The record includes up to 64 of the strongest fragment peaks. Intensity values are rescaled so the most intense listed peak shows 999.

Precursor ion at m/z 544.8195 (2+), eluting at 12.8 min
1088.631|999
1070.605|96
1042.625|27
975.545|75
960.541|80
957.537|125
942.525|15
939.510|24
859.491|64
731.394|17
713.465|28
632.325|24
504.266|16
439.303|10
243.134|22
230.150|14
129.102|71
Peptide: KTKVQKDEI - confident, 99%
PTMs: none
Error: +0.7 ppm
Matched intensity: 83%
Bonds covered: 7 of 8
Protein's organism: Homo sapiens
Precursor neutral mass: 1087.624 Da
Order taken from the database: D7-E8
Annotation:
mz,ion
504.266,y4
632.325,y5 +Q
731.394,y6 +V
859.491,y7 +K
960.541,y8 +T
230.150,b2 +KT
713.465,b6
957.537,b8 +DE
243.134,y2-H2O
942.525,y8-H2O
439.303,b4-H2O
1088.631,precursor

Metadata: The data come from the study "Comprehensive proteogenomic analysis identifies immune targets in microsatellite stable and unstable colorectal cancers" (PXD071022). The biological source of the sample is Homo sapiens. The sample: material: primary tumor tissue (colon); clinical group: colorectal adenocarcinoma; extract: HLA class I peptides (W6/32 immunoprecipitation). Data were acquired on peptides that had not been treated with a protease. The instrument was Orbitrap Ascend.